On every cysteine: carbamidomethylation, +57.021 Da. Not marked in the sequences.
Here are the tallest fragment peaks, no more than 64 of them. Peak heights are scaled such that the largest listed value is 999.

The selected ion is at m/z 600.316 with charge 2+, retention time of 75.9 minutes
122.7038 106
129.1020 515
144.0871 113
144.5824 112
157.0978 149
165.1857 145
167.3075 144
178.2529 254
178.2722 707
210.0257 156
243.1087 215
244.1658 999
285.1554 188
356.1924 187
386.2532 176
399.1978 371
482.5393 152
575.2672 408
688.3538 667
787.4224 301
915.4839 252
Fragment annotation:
ion	m/z
y_2	244.17
y_5	575.27
y_6	688.35
y_8	915.48
b_1	157.10
b_2	285.16
b_3	399.20
a_1	129.10
internal-QN	243.11
internal-QNI	356.19
Peptide: (+43.01)-IQNILSEDPK [90%]
Mods: carbamylation on the N-terminus | Calculated mass: 1198.6194 Da | Explained intensity: 63% | Bond coverage: 6 of 9 | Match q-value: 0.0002 | Protein match: Serum paraoxonase/arylesterase 1 (Pon1, P52430) | Neutral mass: 1198.617 Da

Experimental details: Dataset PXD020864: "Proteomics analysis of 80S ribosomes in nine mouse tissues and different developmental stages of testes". Material from Mus musculus was analysed. Sample details: material: liver; time: adult; extract: 80S ribosome (monosome) proteins. Proteolysis was carried out with trypsin. Instrument: Orbitrap Fusion Lumos (fragmentation by HCD).